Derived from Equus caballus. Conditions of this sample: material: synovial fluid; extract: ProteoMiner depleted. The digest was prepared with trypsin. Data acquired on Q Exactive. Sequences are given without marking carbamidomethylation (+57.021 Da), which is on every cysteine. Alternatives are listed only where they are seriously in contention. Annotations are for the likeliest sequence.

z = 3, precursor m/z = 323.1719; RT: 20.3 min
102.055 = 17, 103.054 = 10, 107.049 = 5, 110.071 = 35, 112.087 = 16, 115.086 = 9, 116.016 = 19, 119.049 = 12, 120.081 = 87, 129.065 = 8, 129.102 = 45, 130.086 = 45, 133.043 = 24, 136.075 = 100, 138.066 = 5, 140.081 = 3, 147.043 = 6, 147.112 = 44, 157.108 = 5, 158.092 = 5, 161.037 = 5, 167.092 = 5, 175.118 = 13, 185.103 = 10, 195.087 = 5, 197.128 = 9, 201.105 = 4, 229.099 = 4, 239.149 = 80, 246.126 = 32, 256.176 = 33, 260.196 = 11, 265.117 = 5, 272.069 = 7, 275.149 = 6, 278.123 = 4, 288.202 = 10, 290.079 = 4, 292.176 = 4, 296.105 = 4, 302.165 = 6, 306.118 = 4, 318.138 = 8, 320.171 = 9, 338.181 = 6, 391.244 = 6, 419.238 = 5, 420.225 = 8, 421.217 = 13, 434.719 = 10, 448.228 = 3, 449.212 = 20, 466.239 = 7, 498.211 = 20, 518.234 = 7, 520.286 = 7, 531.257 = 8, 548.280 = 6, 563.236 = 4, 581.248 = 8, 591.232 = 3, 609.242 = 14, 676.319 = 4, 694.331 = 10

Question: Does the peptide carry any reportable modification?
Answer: No.

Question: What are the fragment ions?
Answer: y1 147.112; y2 260.196; y3 420.225; y6^2 434.719; b2 256.176; b3 419.238; b4 548.280; y1-18 129.102; y1-17 130.086; b2-17 239.149; b2-17^2 120.081; b4-17 531.257; a3 391.244; a4 520.286; int. EC-18 272.069; int. EC 290.079; int. RY-28 292.176; int. RY 320.171; int. RYE 449.212; int. RYEC 609.242; E immonium 102.055; R-17 immonium 112.087; C(cam) immonium 133.043; Y immonium 136.075

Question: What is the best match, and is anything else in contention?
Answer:
* VRYECIK | 0.90

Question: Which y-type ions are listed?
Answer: y1, y2, y3 and y6.

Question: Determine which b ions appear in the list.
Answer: b2, b3 and b4.

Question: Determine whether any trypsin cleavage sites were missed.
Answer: The number of missed sites is 1: after R2.